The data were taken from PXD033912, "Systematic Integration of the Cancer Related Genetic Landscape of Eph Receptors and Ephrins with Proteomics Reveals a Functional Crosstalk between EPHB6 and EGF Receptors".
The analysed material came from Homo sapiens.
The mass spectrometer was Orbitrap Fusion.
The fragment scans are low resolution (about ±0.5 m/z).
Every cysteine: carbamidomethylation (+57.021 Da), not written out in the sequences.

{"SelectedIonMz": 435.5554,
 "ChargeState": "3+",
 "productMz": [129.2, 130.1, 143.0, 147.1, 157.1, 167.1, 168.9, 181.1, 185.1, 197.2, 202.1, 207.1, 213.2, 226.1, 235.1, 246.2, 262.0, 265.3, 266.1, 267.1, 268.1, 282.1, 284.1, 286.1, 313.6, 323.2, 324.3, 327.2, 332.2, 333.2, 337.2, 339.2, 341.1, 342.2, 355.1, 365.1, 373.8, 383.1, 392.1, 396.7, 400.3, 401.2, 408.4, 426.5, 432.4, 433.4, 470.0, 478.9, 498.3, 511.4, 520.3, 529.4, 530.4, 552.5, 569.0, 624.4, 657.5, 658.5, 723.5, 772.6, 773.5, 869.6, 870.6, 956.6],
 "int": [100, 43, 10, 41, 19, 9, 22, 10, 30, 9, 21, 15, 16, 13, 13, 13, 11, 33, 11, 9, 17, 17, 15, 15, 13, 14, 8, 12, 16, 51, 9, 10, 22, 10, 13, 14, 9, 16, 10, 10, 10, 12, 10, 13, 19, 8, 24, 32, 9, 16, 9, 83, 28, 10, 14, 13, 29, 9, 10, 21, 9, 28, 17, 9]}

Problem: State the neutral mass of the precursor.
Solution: Subtract 1.00728 from the m/z and multiply the result by 3: 1303.644 Da.

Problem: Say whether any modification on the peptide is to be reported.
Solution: The answer is yes: oxidation on M3.

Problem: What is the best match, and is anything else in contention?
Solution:
#1 SNM[Oxidation]SPDKPVSVK: 0.99

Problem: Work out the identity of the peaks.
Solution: 129.2: y1-H2O, 147.1: y1, 185.1: b2-NH3, 202.1: b2, 246.2: y2, 265.3: y5++, 333.2: y3, 432.4: y4, 478.9: y9++, 511.4: y5-H2O, 529.4: y5, 552.5: y10++, 657.5: y6, 658.5: y6 iso1, 772.6: y7, 773.5: y7 iso1, 869.6: y8, 870.6: y8 iso1, 956.6: y9

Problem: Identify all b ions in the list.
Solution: b2.

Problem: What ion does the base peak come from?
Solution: What appears at m/z 129.2 is y1-H2O, namely the last residue (K), charge 1+ after loss of water.

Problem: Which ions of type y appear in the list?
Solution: y1, y2, y3, y4, y5, y6, y7, y8, y9 and y10.